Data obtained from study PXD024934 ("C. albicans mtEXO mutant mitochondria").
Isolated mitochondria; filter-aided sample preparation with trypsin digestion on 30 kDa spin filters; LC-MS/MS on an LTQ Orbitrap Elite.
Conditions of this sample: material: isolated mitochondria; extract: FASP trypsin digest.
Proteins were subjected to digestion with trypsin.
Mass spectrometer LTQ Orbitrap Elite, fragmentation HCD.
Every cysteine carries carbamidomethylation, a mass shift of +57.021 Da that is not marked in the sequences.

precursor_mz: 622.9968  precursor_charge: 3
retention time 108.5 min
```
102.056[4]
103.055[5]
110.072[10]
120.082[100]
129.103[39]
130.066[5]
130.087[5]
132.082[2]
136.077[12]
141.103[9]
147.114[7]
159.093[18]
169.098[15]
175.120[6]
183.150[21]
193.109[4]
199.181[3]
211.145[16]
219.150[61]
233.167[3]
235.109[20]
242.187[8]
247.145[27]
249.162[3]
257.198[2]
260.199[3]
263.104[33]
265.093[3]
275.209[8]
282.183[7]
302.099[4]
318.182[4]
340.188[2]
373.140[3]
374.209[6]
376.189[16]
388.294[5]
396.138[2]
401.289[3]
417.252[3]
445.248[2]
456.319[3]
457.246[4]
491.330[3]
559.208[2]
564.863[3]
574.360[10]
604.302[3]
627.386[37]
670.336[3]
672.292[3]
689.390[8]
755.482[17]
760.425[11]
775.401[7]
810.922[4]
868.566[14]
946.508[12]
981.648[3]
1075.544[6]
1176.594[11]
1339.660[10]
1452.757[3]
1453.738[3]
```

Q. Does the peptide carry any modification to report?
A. The answer is no.

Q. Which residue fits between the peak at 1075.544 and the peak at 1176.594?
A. Observed 101.050, residue mass 101.048, matched to threonine (T).

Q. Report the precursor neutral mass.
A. 1865.969 Da [(m/z − 1.00728) × 3].

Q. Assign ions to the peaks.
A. 120.082 is immonium F; 219.150 is a2+; 129.103 is y1-H2O+; 247.145 is b2+; 183.150 is internal-PL-CO; 159.093 is immonium W; 211.145 is internal-PL; 169.098 is internal-AP; 136.077 is immonium Y; 946.508 is y8+; 1176.594 is y10+; 760.425 is y7+; 574.360 is y5+; 1339.660 is y11+; 141.103 is internal-AP-CO; 275.209 is y2+; 689.390 is y6+; 242.187 is internal-IK; 147.114 is y1+; 775.401 is y13++; 282.183 is internal-APL; 1075.544 is y9+; 374.209 is internal-PLY; 130.087 is y1-NH3+; 388.294 is y3+; 810.922 is y14++; 302.099 is internal-DGE; 102.056 is immonium E; 318.182 is b3+; 1452.757 is y12+; 670.336 is y11++; 373.140 is internal-ADGE; 604.302 is internal-PLYTE; 257.198 is y2-H2O+; 445.248 is internal-APLY

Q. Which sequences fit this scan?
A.
1. FVAPLYTEWADGEIKK | confident, 99%

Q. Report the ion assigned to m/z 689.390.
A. m/z 689.390 = y6+; the last 6 residues (DGEIKK), charge 1+.